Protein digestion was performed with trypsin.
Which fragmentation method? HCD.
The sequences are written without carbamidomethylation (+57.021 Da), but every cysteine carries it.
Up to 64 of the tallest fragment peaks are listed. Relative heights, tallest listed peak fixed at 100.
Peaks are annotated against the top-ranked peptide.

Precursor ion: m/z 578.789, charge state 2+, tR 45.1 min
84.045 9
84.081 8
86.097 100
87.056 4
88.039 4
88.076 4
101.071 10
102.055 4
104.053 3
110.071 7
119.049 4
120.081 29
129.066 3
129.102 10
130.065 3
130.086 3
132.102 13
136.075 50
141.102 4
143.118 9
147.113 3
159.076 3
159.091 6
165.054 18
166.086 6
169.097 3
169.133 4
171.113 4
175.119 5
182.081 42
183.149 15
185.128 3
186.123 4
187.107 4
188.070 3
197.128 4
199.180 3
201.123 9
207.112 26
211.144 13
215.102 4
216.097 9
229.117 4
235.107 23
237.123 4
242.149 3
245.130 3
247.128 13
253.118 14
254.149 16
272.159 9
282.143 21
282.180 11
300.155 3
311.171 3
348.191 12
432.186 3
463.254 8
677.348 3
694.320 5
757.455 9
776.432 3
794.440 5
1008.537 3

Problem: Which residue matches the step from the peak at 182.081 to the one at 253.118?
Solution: The step is 71.037; alanine (A) has residue mass 71.037 and matches it.

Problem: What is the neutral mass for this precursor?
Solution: 1155.563 Da; that is (m/z − 1.00728) times 2.

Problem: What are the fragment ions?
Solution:
84.045	imm. Q-NH3
86.097	imm. L/I
101.071	imm. Q
104.053	imm. M
136.075	imm. Y
182.081	y1
183.149	internal-PL-CO
185.128	internal-LA
207.112	a2
211.144	internal-PL
216.097	internal-SQ
235.107	b2
245.130	internal-LM
253.118	y2
282.180	internal-PLA
348.191	b3
463.254	y4
694.320	b6

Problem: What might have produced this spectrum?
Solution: AYLMSQPLAY - confident

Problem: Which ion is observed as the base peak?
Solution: m/z 86.097, ion imm. L/I, the immonium ion of leucine or isoleucine.

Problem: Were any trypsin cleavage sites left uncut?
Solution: No missed sites.

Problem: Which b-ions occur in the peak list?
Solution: b2, b3 and b6.